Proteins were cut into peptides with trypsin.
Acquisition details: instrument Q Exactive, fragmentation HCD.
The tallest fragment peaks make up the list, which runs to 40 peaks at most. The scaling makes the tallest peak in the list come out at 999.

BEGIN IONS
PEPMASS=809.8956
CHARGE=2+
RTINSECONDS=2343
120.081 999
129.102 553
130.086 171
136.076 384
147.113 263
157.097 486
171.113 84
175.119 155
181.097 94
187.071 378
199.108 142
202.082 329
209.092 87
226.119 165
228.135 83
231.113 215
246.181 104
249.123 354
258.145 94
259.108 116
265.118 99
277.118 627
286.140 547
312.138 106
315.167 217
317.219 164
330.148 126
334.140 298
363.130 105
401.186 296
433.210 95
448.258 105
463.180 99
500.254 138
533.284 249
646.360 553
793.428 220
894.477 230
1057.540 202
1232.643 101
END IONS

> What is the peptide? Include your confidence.
1. VGEFEYTFPTMAVK, 99%

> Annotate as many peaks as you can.
mz,ion
120.081,F immonium
129.102,a2
130.086,y1-NH3
136.076,Y immonium
147.113,y1
157.097,b2
171.113,internal AV
181.097,internal PT-H2O
187.071,internal GE
199.108,internal PT
231.113,internal TF-H2O
246.181,y2
249.123,internal TF
258.145,a3
259.108,internal EF-H2O
265.118,internal YT
277.118,internal EF
286.140,b3
312.138,internal PTM-H2O
317.219,y3
330.148,internal PTM
334.140,internal GEF
401.186,internal PTMA
433.210,b4
448.258,y4
463.180,internal GEFE
500.254,internal PTMAV
646.360,y6
793.428,y7
894.477,y8
1057.540,y9

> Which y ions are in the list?
y1, y2, y3, y4, y6, y7, y8 and y9.